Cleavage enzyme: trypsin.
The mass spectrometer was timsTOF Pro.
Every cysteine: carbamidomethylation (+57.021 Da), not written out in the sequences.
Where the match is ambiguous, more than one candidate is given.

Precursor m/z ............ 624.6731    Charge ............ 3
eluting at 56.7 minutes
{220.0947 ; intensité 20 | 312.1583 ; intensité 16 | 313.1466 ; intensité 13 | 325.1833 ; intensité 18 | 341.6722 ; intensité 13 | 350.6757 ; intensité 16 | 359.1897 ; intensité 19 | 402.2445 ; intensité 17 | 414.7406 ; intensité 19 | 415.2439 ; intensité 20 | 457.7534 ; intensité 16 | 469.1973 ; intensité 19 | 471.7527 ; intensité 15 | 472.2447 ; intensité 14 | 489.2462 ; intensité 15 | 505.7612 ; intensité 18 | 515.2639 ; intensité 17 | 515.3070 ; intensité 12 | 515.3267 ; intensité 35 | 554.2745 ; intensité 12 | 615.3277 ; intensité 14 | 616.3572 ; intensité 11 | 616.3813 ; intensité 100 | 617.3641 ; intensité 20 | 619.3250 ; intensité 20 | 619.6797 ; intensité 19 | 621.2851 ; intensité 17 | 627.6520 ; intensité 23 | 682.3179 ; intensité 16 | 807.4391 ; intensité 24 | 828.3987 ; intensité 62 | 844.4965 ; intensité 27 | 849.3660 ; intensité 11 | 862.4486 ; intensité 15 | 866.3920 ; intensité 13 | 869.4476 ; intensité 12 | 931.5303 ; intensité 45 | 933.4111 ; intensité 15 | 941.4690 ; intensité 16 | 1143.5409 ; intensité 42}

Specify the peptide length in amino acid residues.
16 residues in total.

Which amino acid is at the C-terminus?
Arginine, symbol R.

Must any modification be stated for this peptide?
No, there is none to report.

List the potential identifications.
#1 MKPNTQQLSDLTIQVR, 0.99

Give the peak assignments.
313.1466: internal PNT, 341.6722: b6-H2O++, 350.6757: b6++, 402.2445: y3, 457.7534: y8-NH3++, 505.7612: b9-H2O++, 515.3267: y4, 554.2745: b5-H2O, 616.3813: y5, 828.3987: b7, 844.4965: y7, 931.5303: y8, 941.4690: b8, 1143.5409: b10

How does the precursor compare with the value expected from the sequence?
Computed m/z 624.6718, giving +2.1 ppm error.

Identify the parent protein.
Transketolase (BKM63_01605, A0A1J7BZ81), residues 1 to 16; it is shared, with other genes numbering 1.